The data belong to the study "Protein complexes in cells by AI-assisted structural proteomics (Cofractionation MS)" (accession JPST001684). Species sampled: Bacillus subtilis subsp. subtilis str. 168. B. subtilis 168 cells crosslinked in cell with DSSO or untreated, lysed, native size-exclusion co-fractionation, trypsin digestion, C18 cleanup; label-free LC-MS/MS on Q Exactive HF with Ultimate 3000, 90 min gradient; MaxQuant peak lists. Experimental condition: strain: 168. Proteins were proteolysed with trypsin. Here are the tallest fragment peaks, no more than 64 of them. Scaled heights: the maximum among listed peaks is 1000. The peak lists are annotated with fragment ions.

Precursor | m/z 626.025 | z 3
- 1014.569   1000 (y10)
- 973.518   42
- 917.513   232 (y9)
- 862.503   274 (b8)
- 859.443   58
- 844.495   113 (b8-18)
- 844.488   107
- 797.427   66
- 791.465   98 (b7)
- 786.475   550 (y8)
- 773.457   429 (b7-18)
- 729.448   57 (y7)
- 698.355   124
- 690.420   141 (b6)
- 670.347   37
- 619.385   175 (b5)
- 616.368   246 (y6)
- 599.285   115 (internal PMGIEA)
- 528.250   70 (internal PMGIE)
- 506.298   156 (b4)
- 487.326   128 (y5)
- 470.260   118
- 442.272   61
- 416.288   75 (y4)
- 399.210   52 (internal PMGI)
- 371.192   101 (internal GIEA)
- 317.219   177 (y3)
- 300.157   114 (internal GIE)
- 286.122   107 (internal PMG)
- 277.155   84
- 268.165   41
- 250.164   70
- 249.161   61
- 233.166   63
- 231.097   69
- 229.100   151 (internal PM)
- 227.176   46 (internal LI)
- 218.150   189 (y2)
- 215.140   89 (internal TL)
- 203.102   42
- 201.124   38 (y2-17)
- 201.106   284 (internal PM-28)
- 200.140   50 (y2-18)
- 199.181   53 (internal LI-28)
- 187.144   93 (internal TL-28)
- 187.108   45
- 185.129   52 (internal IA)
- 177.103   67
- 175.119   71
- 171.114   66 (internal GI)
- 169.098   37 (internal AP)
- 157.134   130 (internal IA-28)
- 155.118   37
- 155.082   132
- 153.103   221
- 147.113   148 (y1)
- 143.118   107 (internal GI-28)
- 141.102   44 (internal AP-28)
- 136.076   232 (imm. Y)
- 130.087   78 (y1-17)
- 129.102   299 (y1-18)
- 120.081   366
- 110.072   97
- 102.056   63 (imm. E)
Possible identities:
* KYTLIATAPMGIEAVVAK, firm
Monoisotopic mass: 1875.0540 Da
Bond coverage: 14 of 17
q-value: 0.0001
Source protein: Putative RNA methyltransferase YpsC (ypsC, P50840)
Organism: Bacillus subtilis
Observed mass: 1875.053 Da
Order not fixed by the main ion series: K1-L4